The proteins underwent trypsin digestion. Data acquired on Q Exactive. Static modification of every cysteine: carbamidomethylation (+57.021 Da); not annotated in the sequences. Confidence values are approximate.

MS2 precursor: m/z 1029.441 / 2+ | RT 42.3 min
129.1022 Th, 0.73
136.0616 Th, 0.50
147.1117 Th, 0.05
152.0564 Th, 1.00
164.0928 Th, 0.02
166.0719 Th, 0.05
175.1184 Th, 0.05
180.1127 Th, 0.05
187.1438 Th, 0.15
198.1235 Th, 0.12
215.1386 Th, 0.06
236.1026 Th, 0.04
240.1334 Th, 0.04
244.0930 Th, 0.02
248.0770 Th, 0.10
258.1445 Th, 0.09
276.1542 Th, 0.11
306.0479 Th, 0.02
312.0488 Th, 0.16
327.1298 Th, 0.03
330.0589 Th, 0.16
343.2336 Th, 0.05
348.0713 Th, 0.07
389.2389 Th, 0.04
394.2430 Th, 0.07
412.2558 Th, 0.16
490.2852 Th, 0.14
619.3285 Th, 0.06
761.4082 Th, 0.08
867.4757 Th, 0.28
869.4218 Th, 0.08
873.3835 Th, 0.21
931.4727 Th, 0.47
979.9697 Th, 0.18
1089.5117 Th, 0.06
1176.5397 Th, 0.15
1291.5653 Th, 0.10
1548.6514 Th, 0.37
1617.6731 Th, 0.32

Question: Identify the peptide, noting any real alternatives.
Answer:
#1 TIKS(ph)PCDSGYSYETIEK	0.99

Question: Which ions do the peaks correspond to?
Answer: 129.10 y1-H2O | 147.11 y1 | 187.14 a2 | 215.14 b2 | 258.14 y2-H2O | 276.15 y2 | 343.23 b3 | 389.24 y3 | 412.26 b4-H3PO4 | 490.29 y4 | 619.33 y5 | 869.42 y7 | 873.38 y15-H3PO4^2 | 1089.51 y9 | 1176.54 y10 | 1291.57 y11 | 1548.65 y13 | 1617.67 y14-H3PO4